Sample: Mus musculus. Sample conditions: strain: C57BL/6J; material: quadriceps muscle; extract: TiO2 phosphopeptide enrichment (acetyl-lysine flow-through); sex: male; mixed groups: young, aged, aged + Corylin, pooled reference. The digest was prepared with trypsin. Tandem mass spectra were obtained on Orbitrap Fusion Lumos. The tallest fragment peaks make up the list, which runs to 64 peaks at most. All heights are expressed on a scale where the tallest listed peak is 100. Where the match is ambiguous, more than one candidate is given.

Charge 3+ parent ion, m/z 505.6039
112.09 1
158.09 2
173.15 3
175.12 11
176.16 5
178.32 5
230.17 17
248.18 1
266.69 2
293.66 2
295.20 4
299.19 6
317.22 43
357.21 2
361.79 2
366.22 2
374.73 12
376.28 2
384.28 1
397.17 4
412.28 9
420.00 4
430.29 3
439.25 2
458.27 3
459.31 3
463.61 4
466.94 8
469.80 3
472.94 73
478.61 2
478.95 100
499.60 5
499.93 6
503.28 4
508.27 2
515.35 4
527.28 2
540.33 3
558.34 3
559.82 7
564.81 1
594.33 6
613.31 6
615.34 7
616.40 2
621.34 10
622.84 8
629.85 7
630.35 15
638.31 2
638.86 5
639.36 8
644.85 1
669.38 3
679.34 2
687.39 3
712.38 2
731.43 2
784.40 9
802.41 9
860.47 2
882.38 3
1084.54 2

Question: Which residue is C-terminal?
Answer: The residue is arginine (R).

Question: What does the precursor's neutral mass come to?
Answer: Evaluating 3 × (m/z − 1.00728) gives 1513.790 Da.

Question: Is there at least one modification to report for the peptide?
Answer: Yes. To report: a TMT 6/10/11-plex tag on the N-terminus, phosphorylation on S1 and a TMT 6/10/11-plex tag on K7.

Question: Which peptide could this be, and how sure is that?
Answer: [TMT6plex]-S[Phospho]IQEDTK[TMT6plex]R [99%]

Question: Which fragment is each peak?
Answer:
472.94  precursor-H3PO4+++
317.22  y3++
230.17  whole tag
374.73  y4++
175.12  y1
784.40  b5-H3PO4
412.28  b2-H3PO4
559.82  y7++
499.93  precursor-NH3+++
499.60  precursor-H2O+++
397.17  b1
503.28  y6++
515.35  y2-NH3
669.38  b4-H3PO4
459.31  TK[TMT6plex] internal
882.38  b5
540.33  b3-H3PO4
439.25  y5++
616.40  y3-NH3
638.31  b3
158.09  y1-NH3
731.43  y4-NH3
366.22  y4-NH3++
266.69  y2++
860.47  y5-NH3
112.09  immonium R-NH3